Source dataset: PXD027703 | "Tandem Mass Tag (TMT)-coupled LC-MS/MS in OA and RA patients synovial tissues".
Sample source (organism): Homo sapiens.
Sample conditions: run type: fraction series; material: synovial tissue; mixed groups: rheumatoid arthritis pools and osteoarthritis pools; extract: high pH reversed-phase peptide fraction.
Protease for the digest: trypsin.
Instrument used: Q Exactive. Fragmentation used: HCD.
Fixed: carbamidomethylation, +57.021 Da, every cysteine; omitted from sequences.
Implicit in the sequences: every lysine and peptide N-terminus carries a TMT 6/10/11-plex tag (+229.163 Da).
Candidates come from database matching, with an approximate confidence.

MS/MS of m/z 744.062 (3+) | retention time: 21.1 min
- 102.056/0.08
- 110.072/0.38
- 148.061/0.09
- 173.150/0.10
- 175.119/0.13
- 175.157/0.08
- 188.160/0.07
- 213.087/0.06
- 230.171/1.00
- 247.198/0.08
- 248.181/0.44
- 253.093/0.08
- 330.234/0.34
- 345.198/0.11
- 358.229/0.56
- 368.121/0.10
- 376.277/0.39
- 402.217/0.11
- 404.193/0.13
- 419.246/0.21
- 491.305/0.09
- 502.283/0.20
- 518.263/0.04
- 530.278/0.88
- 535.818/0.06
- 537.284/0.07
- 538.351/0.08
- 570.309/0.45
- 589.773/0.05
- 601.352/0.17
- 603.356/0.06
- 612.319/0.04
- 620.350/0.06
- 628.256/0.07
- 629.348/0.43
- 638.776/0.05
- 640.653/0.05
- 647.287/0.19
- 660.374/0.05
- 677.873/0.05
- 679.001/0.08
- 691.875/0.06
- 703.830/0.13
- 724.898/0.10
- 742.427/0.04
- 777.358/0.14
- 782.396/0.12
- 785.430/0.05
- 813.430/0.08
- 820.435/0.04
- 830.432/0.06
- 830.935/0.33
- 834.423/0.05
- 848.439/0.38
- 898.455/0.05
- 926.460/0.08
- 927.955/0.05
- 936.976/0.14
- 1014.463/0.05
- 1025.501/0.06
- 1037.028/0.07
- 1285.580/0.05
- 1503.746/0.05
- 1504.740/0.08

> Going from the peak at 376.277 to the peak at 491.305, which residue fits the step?
They sit 115.028 apart, and that matches aspartate (D) (residue mass 115.027).

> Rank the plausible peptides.
QPDPDENKPMEDK
ID confidence: 0.99
Close rivals: none found

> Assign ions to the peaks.
immonium E at 102.056 | intact tag at 230.171 | a1 at 330.234 | b1 at 358.229 | y1 at 376.277 | y2 at 491.305 | b3 at 570.309 | int(ENK) at 601.352 | y6++ at 603.356 | y3 at 620.350 | y7++ at 660.374 | b8++ at 691.875 | y8++ at 724.898 | b5 at 782.396 | int(PDENK) at 813.430 | y5-H2O at 830.432 | y10++ at 830.935 | y5 at 848.439 | b12++ at 927.955 | y12++ at 936.976

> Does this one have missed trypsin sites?
The peptide contains none.

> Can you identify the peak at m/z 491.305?
What appears at m/z 491.305 is y2, namely the last 2 residues (DK), charge 1+.

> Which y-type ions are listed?
y1, y2, y3, y5, y6, y7, y8, y10 and y12.